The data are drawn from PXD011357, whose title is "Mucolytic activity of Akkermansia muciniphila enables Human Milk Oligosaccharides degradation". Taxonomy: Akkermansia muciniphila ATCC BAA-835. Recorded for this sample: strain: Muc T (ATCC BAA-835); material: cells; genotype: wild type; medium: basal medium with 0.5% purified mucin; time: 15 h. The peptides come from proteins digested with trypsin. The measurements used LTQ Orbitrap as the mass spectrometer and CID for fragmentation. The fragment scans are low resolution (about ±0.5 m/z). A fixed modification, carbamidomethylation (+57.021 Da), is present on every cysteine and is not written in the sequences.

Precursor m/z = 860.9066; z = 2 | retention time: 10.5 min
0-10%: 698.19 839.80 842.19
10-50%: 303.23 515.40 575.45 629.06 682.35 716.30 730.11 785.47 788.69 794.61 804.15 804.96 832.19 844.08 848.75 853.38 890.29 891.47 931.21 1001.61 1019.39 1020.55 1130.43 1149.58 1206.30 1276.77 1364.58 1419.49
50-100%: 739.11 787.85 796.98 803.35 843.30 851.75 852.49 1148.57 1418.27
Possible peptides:
1. DELSKEESSSNPDRK - firm
Calculated mass: 1719.7911 Da | Precursor mass error: +4.4 ppm | Explained intensity: 52% | Bond coverage: 12 of 14 | Order not fixed by the main ion series: D1-E2, P12-D13
Fragment annotation:
y2	303.23
y4	515.40
y5	629.06
y12^2	682.35
y6-18	698.19
y6	716.30
y13^2	739.11
y7-18	785.47
b14^2	787.85
y7	803.35
y7 13C	804.15
precursor-18^2	851.75
y8	890.29
y8 13C	891.47
y9	1019.39
y10-18	1130.43
y10	1148.57
y10 13C	1149.58
b11	1206.30
y11	1276.77